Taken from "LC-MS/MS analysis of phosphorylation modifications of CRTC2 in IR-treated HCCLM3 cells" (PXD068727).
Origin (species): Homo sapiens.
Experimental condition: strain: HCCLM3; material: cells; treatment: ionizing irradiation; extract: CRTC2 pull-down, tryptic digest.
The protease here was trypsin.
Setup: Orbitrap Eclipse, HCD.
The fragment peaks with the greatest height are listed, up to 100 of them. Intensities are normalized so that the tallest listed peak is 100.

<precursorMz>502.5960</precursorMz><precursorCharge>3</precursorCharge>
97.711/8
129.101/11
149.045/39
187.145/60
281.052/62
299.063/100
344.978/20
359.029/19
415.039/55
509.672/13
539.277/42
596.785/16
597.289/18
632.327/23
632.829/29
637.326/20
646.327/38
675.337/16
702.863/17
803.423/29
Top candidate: TLVDHHKEELER (high)
Elemental formula: C64H104N20O22; Calculated mass: 1504.7634 Da; Bond coverage: 6 of 11; Source protein: Probable JmjC domain-containing histone demethylation protein 2C (JMJD1C, Q15652); Position in protein: 949-960; Organism: Homo sapiens; Precursor neutral mass: 1504.766 Da
Fragment annotation:
mz,ion
187.145,a2
539.277,y8^2
596.785,y9^2
597.289,y9^2 13C
637.326,y10-18^2
646.327,y10^2
675.337,y5
702.863,y11^2
803.423,y6